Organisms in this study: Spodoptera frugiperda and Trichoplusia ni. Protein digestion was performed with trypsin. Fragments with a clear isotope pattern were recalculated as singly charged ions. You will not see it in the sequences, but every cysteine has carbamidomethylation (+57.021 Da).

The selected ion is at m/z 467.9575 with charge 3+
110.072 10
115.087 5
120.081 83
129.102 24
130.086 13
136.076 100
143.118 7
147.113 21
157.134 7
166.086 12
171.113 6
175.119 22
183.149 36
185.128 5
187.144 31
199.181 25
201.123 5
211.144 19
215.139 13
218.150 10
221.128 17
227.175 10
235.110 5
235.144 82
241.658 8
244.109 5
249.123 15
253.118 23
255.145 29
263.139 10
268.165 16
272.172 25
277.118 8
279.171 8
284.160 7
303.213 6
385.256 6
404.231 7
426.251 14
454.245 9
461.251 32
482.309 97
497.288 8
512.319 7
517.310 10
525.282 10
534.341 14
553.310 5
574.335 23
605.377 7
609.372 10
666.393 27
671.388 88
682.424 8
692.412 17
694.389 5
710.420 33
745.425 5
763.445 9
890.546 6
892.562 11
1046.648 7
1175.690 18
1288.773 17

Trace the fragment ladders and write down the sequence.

A precursor at m/z 467.9575 with charge 3+ means a neutral mass of 1400.851 Da.

The y ladder begins at 19.018 (water plus a proton) and is read from the C-terminus:
y1 175.119: +156.101 = R
y2 272.172: +97.053 = P
y3 385.256: +113.084 = L/I
y4 482.309: +97.053 = P
y(n) 890.546: +408.237 = a gap, not read here
y(n) 1046.648: +156.102 = R
y(n) 1175.690: +129.042 = E
y(n) 1288.773: +113.083 = L/I
From the last y ion up to MH+: 113.08 = L/I

b series, reading in from the N-terminus, initial value a proton (1.007):
b2 227.175: +226.168 = maybe L/I + L/I
b4 512.319: +285.144 = a mass that would fit E + R, or V + W
b5 609.372: +97.053 = P
b6 710.420: +101.048 = T

b 710.420 plus y 482.309 differs from the neutral mass plus two protons by 210.14 = a mass that would fit L/I + P

Putting the steps together: LLERPT<210.14>PLPR. This is not a full sequence. Read L as L or I.

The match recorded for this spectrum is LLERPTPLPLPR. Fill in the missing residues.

210.14 Da is PL, whose residues add up to 210.137.
Peptide mass: 1400.850 Da (calculated).

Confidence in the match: 0.99
Matched peaks: y1 (175.12); a2 (199.18); b2 (227.18); y4^2 (241.66); y2-NH3 (255.15); y2 (272.17); y3 (385.26); y4 (482.31); b4 (512.32); b11-H2O^2 (605.38); b5 (609.37); a6 (682.42); b6-H2O (692.41); b6 (710.42); y8 (890.55); y9 (1046.65); y10 (1175.69); y11 (1288.77)